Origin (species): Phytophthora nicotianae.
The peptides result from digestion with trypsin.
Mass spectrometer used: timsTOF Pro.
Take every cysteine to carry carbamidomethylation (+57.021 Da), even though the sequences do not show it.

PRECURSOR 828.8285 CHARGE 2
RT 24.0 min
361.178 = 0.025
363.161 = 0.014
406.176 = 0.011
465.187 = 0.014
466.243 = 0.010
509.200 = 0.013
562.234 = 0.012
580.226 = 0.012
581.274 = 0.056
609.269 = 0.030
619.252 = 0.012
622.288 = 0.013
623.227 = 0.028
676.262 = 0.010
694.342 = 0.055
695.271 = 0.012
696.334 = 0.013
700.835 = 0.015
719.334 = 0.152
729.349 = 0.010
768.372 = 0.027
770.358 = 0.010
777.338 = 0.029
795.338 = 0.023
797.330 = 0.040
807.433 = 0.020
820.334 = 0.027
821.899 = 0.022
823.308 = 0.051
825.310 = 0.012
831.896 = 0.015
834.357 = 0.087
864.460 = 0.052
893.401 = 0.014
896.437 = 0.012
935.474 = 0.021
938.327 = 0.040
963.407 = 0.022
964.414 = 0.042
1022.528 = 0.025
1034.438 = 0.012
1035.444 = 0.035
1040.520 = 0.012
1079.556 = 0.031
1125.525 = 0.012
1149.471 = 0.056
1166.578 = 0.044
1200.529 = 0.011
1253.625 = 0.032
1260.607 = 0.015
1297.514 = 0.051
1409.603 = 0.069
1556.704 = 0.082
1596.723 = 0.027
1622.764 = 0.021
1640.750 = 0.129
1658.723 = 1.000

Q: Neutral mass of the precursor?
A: First m/z − 1.00728, then × 2: 1655.642 Da.

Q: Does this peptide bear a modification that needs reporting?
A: Yes, namely oxidation on M4.

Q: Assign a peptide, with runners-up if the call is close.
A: SCLM[Oxidation]DAEDPTCWR [99%]

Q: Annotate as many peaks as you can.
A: 509.200 [y8-NH3++]; 622.288 [y4+]; 623.227 [b5+]; 719.334 [y5+]; 820.334 [precursor-NH3++]; 823.308 [b7+]; 834.357 [y6+]; 938.327 [b8+]; 963.407 [y7+]; 1034.438 [y8+]; 1149.471 [y9+]; 1409.603 [y11+]

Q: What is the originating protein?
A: CREG2 protein (AM587_10005310, A0A0W8BWI3), residues 138 to 150; number of other genes with the same peptide: 1.

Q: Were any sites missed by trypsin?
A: Zero.